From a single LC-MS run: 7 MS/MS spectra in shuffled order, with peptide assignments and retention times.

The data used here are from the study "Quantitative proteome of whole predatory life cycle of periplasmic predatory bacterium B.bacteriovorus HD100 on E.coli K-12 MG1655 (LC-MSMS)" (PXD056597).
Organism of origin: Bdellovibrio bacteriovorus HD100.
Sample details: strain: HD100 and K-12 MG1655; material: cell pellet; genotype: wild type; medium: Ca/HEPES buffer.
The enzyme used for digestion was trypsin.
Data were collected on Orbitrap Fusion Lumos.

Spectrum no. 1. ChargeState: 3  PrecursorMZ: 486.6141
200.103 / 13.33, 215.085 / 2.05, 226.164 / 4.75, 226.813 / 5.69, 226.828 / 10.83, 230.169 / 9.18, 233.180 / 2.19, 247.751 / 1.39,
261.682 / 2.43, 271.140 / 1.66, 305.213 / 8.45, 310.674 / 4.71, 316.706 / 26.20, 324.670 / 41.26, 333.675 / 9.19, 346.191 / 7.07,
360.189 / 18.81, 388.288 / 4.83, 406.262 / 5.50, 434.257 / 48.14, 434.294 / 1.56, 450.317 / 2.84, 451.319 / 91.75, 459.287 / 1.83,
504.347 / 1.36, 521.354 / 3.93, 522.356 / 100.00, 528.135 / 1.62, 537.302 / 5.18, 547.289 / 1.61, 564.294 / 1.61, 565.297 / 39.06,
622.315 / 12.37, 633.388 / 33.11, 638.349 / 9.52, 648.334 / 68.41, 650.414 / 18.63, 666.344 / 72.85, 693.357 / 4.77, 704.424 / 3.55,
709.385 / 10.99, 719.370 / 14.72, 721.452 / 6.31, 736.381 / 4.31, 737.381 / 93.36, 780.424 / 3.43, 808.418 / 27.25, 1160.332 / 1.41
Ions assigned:
  451.32 y1 +K[+304.2071]
  226.16 y1++
  522.36 y2 +A
  261.68 y2++
  650.41 y3 +Q
  721.45 y4 +A
  434.26 b1 +[+304.2071]-E
  565.30 b2 +M
  666.34 b3 +T
  737.38 b4 +A
  808.42 b5 +A
  434.29 y1-NH3
  504.35 y2-H2O
  633.39 y3-NH3
  704.42 y4-NH3
  547.29 b2-H2O
  648.33 b3-H2O
  719.37 b4-H2O
  406.26 a1
  537.30 a2
  638.35 a3
  709.39 a4
  780.42 a5
  200.10 int. AQ
  271.14 int. AAQ
  305.21 whole tag
Sequence: [+304.2071]-EMTAAQAK[+304.2071]
ID confidence: confident, 99%
Also possible: nothing close
Recorded at 43.2 min

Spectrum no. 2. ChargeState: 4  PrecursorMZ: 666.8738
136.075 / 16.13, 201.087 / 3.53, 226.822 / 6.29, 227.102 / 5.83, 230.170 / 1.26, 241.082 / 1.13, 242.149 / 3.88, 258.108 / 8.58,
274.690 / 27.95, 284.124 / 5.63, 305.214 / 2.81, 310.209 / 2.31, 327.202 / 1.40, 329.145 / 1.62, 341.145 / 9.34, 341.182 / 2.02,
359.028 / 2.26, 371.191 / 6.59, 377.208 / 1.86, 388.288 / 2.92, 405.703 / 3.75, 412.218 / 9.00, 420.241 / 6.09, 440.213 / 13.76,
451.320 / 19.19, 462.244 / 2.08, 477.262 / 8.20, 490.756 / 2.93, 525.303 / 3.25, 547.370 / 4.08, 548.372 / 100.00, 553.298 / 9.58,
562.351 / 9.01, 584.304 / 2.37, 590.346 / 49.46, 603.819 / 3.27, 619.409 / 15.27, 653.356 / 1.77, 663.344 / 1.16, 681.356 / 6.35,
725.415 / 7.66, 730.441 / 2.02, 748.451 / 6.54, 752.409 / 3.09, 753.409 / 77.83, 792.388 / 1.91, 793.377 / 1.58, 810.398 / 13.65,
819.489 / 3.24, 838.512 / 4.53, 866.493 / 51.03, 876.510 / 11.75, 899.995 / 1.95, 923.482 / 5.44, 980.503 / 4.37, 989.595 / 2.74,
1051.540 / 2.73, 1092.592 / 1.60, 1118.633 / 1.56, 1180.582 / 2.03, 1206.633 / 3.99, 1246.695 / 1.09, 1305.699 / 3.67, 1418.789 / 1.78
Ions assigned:
  451.32 y1 +K[+304.2071]
  548.37 y2 +P
  274.69 y2++
  619.41 y3 +A
  310.21 y3++
  748.45 y4 +E
  819.49 y5 +A
  876.51 y6 +G
  989.60 y7 +I
  1118.63 y8 +E
  1246.70 y9 +Q
  900.00 y15++
  420.24 b1 +[+304.2071]-D
  477.26 b2 +G
  590.35 b3 +I
  753.41 b4 +Y
  866.49 b5 +L
  1092.59 b7 +PE
  1206.63 b9 +GG
  1305.70 b10 +V
  1418.79 b11 +I
  730.44 y4-H2O
  562.35 a3
  725.42 a4
  201.09 int. AE
  227.10 int. PE
  242.15 int. IQ
  258.11 int. QE
  284.12 int. PEG
  327.20 int. GGVI
  329.15 int. GAEA
  341.15 int. PEGG
  371.19 int. IQE
  440.21 int. PEGGV
  553.30 int. PEGGVI
  136.08 immonium Y
  305.21 whole tag
Sequence: [+304.2071]-DGIYLPEGGVIQEIGAEAPK[+304.2071]
ID confidence: confident, 99%
Also possible: nothing close
Recorded at 84.9 min

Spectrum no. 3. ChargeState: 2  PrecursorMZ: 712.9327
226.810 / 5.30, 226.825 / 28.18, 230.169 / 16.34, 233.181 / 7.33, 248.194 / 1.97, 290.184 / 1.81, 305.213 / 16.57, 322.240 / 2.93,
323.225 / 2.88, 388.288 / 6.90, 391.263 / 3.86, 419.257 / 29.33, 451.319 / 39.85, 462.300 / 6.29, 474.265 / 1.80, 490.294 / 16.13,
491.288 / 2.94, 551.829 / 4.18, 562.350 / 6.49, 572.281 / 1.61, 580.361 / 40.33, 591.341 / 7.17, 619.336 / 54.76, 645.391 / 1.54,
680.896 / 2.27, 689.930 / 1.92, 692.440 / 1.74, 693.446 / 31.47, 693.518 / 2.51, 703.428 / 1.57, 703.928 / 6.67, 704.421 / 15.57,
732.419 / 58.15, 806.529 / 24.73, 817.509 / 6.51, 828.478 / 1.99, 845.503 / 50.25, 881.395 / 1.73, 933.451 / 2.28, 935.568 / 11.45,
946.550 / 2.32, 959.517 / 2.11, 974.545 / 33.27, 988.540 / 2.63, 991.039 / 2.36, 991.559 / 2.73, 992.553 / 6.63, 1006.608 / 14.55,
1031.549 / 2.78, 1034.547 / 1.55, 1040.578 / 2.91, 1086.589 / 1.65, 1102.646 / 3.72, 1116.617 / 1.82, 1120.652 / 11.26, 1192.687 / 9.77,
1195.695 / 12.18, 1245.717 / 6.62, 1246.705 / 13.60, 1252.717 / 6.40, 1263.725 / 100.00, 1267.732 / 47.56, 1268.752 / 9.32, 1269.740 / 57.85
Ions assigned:
  451.32 y1 +K[+304.2071]
  580.36 y2 +E
  693.45 y3 +I
  806.53 y4 +L
  935.57 y5 +E
  1006.61 y6 +A
  419.26 b1 +[+304.2071]-N
  490.29 b2 +A
  619.34 b3 +E
  732.42 b4 +L
  845.50 b5 +I
  974.55 b6 +E
  562.35 y2-H2O
  828.48 b5-NH3
  391.26 a1
  462.30 a2
  591.34 a3
  817.51 a5
  946.55 a6
  703.93 p-H2O++
  704.42 p-NH3++
  305.21 whole tag
Sequence: [+304.2071]-NAELIEK[+304.2071]
ID confidence: confident, 99%
Also possible: nothing close
Recorded at 55.5 min

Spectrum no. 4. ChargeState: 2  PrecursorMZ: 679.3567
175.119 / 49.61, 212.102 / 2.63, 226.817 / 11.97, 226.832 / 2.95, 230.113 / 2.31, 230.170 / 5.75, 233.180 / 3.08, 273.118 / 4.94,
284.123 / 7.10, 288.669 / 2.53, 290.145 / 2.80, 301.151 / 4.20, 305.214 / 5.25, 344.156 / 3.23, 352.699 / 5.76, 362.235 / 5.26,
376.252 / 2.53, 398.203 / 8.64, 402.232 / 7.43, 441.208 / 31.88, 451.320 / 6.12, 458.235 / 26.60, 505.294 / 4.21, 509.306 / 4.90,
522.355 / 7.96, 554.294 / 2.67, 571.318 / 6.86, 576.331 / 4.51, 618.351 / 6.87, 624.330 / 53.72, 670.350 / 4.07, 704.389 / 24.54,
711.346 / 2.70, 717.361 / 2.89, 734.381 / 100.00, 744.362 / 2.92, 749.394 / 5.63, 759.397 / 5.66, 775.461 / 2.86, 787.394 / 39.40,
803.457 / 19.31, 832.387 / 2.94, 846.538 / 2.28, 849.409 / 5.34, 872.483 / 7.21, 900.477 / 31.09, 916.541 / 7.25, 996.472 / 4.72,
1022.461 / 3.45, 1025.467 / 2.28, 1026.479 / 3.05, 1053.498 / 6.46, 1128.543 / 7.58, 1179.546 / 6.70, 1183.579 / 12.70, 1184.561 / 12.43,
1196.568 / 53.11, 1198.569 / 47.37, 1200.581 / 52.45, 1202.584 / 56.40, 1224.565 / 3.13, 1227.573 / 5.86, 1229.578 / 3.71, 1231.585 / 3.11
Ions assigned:
  175.12 y1 +R
  290.15 y2 +D
  458.24 y4 +PA
  571.32 y5 +L
  734.38 y6 +Y
  849.41 y7 +D
  996.47 y8 +F
  362.24 b1 +[+304.2071]-G
  509.31 b2 +F
  624.33 b3 +D
  787.39 b4 +Y
  900.48 b5 +L
  273.12 y2-NH3
  344.16 y3-NH3
  441.21 y4-NH3
  554.29 y5-NH3
  717.36 y6-NH3
  832.39 y7-NH3
  759.40 a4
  872.48 a5
  670.35 p-H2O++
  284.12 int. PAD
  305.21 whole tag
Sequence: [+304.2071]-GFDYLPADR
ID confidence: confident, 99%
Also possible: nothing close
Recorded at 63.7 min

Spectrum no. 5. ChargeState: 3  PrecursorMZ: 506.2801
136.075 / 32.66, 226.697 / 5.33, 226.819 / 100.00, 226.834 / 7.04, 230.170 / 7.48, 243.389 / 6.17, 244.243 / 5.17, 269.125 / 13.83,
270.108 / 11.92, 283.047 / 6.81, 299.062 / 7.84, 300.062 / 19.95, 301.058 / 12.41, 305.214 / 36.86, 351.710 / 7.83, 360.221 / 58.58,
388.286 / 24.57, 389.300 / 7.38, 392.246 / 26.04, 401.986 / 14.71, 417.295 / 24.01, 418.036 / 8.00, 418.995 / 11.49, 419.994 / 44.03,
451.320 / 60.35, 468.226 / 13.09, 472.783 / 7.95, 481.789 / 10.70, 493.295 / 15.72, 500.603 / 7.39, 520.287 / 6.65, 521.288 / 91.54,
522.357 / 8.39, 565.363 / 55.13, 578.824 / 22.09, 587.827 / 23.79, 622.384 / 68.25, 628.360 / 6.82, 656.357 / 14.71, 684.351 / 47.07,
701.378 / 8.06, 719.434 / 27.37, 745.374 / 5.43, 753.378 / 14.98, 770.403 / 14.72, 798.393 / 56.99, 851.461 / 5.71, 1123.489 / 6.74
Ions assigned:
  451.32 y1 +K[+304.2071]
  565.36 y2 +N
  622.38 y3 +G
  719.43 y4 +P
  360.22 y4++
  392.25 b1 +[+304.2071]-S
  521.29 b2 +E
  684.35 b3 +Y
  798.39 b4 +N
  351.71 y4-NH3++
  493.30 a2
  656.36 a3
  770.40 a4
  500.60 p-NH3+++
  269.13 int. NPG
  136.08 immonium Y
  305.21 whole tag
Sequence: [+304.2071]-SEYNPGNK[+304.2071]
ID confidence: confident, 99%
Also possible: nothing close
Recorded at 40.6 min

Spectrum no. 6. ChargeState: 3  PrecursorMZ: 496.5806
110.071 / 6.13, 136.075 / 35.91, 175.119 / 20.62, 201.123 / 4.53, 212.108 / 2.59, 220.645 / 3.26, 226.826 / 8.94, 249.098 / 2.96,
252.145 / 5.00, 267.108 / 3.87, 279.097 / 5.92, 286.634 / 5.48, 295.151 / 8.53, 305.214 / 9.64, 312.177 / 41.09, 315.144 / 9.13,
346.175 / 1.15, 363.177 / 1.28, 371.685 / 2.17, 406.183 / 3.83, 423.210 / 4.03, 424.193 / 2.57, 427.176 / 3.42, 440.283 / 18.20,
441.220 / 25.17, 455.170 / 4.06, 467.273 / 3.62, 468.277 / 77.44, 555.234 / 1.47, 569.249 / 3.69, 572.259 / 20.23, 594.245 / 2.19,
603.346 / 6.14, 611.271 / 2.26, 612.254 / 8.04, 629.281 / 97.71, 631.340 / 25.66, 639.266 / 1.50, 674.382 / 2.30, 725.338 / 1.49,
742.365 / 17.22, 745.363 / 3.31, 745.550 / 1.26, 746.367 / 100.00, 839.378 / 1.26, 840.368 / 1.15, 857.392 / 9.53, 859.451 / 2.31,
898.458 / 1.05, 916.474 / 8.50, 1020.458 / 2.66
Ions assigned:
  175.12 y1 +R
  312.18 y2 +H
  441.22 y3 +E
  572.26 y4 +M
  286.63 y4++
  629.28 y5 +G
  315.14 y5++
  742.37 y6 +L
  371.69 y6++
  857.39 y7 +D
  1020.46 y8 +Y
  468.28 b1 +[+304.2071]-Y
  631.34 b2 +Y
  746.37 b3 +D
  859.45 b4 +L
  916.47 b5 +G
  295.15 y2-NH3
  423.21 y3-H2O
  424.19 y3-NH3
  212.11 y3-H2O++
  555.23 y4-NH3
  611.27 y5-H2O
  612.25 y5-NH3
  725.34 y6-NH3
  363.18 y6-NH3++
  839.38 y7-H2O
  840.37 y7-NH3
  898.46 b5-H2O
  440.28 a1
  603.35 a2
  249.10 int. EH-H2O
  267.11 int. EH
  279.10 int. YD
  455.17 int. GMEH
  110.07 immonium H
  136.08 immonium Y
  305.21 whole tag
Sequence: [+304.2071]-YYDLGMEHR
ID confidence: confident, 99%
Also possible: nothing close
Recorded at 52.9 min

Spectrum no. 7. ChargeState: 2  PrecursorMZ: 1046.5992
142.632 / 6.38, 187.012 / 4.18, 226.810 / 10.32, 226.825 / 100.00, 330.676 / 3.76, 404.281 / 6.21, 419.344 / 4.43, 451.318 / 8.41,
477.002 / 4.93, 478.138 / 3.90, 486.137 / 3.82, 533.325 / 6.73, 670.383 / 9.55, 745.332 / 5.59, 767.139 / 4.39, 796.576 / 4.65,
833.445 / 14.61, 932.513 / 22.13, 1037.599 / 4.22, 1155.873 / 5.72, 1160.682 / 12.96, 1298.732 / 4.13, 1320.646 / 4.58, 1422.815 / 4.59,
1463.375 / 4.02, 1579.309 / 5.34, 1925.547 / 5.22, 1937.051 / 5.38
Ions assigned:
  451.32 y1 +K[+304.2071]
  1160.68 y8
  1422.82 y10 +YV
  404.28 b1 +[+304.2071]-V
  533.33 b2 +E
  670.38 b3 +H
  833.45 b4 +Y
  932.51 b5 +V
  1037.60 p-H2O++
Sequence: [+304.2071]-VEHYVPAVEEAIK[+304.2071]
ID confidence: confident, 99%
Also possible: nothing close
Recorded at 69.8 min